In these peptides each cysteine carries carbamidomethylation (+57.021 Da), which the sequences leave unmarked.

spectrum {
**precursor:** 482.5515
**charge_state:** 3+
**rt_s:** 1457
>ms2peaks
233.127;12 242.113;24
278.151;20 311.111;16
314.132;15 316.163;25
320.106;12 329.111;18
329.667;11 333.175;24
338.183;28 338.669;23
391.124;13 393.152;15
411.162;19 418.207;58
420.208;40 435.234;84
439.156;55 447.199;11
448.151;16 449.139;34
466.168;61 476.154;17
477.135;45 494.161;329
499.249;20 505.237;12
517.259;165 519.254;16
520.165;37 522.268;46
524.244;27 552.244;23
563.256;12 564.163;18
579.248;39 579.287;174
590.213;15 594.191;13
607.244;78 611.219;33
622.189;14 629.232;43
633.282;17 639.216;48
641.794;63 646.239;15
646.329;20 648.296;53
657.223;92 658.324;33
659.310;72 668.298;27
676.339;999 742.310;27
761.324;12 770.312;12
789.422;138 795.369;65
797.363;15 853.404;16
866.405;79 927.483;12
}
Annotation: int(PGS) 242.113; b(5)-H2O 2+ 320.106; b(5) 2+ 329.111; y(6)-H2O 2+ 329.667; y(2) 338.183; y(6) 2+ 338.669; b(3) 391.124; y(3)-NH3 418.207; y(3) 435.234; int(GDEH) 439.156; y(4)-NH3 505.237; y(9)-H2O 2+ 519.254; b(4) 520.165; y(4) 522.268; y(5) 579.287; a(5) 629.232; b(5)-H2O 639.216; b(5) 657.223; y(6)-H2O 658.324; y(6)-NH3 659.310; y(6) 676.339; a(6) 742.310; b(6) 770.312; y(7) 789.422
Best match: W[Dioxidation]GDEHIPGSPYR, probable
Modifications: dioxidation on W1
Chemical formula: C64H88N18O21
Theoretical neutral mass: 1444.6371 Da
Precursor error: -3.1 ppm
Bond coverage: 8 of 11
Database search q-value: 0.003
Taxon: Homo sapiens
Measured neutral mass: 1444.633 Da
Residues whose order the peaks leave open: W1-D3, Y11-R12

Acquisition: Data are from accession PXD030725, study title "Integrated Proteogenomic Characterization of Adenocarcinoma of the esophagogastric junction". Sample: Homo sapiens. Experimental condition: material: esophagogastric junction tissue. The peptides come from proteins digested with trypsin. The instrument was autoflex.